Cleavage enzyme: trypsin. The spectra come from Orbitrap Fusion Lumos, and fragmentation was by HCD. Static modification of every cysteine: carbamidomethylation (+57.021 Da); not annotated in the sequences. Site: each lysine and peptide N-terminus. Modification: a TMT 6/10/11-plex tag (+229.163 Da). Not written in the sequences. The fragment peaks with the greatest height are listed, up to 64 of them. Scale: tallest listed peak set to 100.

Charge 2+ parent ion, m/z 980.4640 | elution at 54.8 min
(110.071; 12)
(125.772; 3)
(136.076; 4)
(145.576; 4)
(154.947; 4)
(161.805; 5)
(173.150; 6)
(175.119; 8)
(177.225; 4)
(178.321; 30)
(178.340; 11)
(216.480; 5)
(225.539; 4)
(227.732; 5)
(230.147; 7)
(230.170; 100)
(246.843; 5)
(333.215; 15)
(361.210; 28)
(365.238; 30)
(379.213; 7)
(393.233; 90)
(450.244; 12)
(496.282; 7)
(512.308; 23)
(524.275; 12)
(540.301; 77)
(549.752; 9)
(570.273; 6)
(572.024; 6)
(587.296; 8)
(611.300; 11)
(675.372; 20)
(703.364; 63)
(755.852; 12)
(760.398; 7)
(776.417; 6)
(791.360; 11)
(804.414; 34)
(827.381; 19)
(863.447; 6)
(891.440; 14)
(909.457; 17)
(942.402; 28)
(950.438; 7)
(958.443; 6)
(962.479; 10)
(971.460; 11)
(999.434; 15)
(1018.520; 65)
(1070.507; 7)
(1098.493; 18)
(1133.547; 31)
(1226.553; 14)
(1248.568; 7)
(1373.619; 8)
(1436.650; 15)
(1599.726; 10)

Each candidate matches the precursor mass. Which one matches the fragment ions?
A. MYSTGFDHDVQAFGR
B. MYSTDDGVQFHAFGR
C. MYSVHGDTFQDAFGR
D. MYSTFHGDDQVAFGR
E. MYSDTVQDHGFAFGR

B; MYSTDDGVQFHAFGR. Ion matches (b and y): 11 for A, 20 for B, 10 for C, 11 for D and 12 for E.

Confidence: 99%
Marked peaks:
mz,ion
110.071,H immonium
136.076,Y immonium
175.119,y1
230.170,cleaved tag
333.215,a1
361.210,b1
379.213,y3
450.244,y4
496.282,a2
524.275,b2
570.273,y5-NH3
587.296,y5
611.300,b3
755.852,b11++
791.360,b12++
827.381,b5
942.402,b6
971.460,precursor-H2O++
999.434,b7
1018.520,y9
1098.493,b8
1133.547,y10
1226.553,b9
1248.568,y11
1373.619,b10
1436.650,y13
1599.726,y14